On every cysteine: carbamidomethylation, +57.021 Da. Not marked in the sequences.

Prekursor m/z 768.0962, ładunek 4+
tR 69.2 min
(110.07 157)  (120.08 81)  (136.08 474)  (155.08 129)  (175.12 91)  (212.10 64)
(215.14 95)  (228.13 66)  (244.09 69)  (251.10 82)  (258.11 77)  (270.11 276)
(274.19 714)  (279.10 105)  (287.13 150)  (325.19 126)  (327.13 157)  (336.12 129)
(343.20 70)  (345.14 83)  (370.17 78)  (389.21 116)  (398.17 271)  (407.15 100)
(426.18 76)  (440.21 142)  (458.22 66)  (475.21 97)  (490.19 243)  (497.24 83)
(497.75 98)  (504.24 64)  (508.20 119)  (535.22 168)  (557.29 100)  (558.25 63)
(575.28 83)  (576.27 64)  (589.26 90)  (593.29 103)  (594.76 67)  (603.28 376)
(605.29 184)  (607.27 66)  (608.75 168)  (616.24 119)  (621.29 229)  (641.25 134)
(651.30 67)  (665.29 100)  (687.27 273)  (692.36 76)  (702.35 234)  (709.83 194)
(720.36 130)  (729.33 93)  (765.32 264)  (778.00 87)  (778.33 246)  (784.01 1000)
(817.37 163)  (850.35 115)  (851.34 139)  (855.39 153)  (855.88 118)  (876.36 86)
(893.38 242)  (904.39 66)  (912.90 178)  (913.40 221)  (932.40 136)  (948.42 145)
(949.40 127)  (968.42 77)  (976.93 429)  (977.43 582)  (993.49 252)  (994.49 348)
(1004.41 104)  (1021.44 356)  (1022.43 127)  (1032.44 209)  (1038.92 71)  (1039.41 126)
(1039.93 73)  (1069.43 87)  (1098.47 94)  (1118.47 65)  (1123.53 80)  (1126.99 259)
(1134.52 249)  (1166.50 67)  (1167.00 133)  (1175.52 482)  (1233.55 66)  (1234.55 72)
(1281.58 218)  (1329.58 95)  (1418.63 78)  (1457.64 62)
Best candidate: YDGATIVPGDQGADYQHFIQQCTDDVR - 99%
Intensity explained: 65% | Bonds covered: 23 of 26 | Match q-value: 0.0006 | Source protein: Coactosin-like protein (Cotl1, B0BNA5) | Position in protein: 31-57 | Measured neutral mass: 3068.356 Da | Order taken from the database: Y1-D2, D10-Q11, Y15-Q16
Peak labels:
110.07: imm(H)
120.08: imm(F)
136.08: imm(Y)
155.08: internal PG
175.12: y1+
215.14: internal TI
244.09: internal DQ
251.10: a2+
270.11: internal PGD
274.19: y2+
279.10: b2+
336.12: b3+
343.20: internal GATI
345.14: internal DGAT
389.21: y3+
398.17: internal PGDQ
407.15: b4+
490.19: b5-H2O+
504.24: y4+
508.20: b5+
593.29: a6+
603.28: b6-H2O+
605.29: y5+
621.29: b6+
692.36: a7+
702.35: b7-H2O+
709.83: y11++
720.36: b7+
765.32: y6+
784.01: y20+++
855.39: y13++
876.36: y7-NH3+
893.38: y7+
904.39: y14-NH3++
912.90: y14++
948.42: y15++
968.42: b18++
976.93: y16++
977.43: y16++ isotope
1004.41: y8-NH3+
1021.44: y8+
1032.44: y17-NH3++
1098.47: y18++
1118.47: y19-NH3++
1126.99: y19++
1134.52: y9+
1166.50: y20-H2O++
1167.00: y20-NH3++
1175.52: y20++
1281.58: y10+
1418.63: y11+

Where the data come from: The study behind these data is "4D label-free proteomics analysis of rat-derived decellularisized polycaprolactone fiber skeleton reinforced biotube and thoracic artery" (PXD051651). The sample was taken from Rattus norvegicus. Experimental condition: material: decellularized polycaprolactone fiber reinforced biotube. Protein cleavage by trypsin. Which instrument and fragmentation? Orbitrap Fusion and HCD.